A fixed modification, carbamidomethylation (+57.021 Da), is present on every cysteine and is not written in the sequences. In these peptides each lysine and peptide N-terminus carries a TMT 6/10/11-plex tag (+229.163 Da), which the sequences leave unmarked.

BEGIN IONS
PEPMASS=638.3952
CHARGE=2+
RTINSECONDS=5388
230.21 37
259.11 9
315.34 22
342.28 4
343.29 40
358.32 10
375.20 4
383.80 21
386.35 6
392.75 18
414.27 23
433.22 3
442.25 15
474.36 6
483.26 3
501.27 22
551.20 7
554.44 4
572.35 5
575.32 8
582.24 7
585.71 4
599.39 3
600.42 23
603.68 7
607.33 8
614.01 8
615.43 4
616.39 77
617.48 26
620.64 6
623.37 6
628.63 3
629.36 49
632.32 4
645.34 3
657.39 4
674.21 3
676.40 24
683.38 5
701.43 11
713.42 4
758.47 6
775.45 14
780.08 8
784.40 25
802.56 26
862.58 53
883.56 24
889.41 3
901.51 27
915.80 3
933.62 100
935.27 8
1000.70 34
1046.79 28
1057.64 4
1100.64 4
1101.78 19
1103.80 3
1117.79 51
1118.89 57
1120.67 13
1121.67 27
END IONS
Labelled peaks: y2-NH3 (259.11), a1 (315.34), b1 (343.29), y3-NH3 (358.32), y3 (375.20), a2 (386.35), b2 (414.27), y4 (474.36), b3-H2O (483.26), b3 (501.27), a4 (572.35), y5 (575.32), b4 (600.42), precursor-H2O²⁺ (629.36), y6 (676.40), b5-H2O (683.38), b5 (701.43), y7-NH3 (758.47), y7 (775.45), b6 (802.56), y8 (862.58), b7-H2O (883.56), b7 (901.51), y9 (933.62), b8 (1000.70), b9 (1101.78)
Suggested sequence: LASVTTVVTR (almost certain, 99%)
Monoisotopic mass: 1274.7761 Da; Precursor error: -0.2 ppm; Cleavages seen: 9 of 9; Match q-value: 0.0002; Taxon: Paratrimastix pyriformis; Neutral mass: 1274.776 Da; Order not shown by the fragments: none

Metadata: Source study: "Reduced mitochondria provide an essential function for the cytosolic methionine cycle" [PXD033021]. organism=Paratrimastix pyriformis. Sample details: material: cells; tmt channels: differential centrifugation subcellular fractions (LOPIT). Proteolytic enzyme: trypsin. Fragmentation: CID; instrument: Orbitrap Fusion. Fragments were measured at unit resolution, so match them within 0.5 m/z.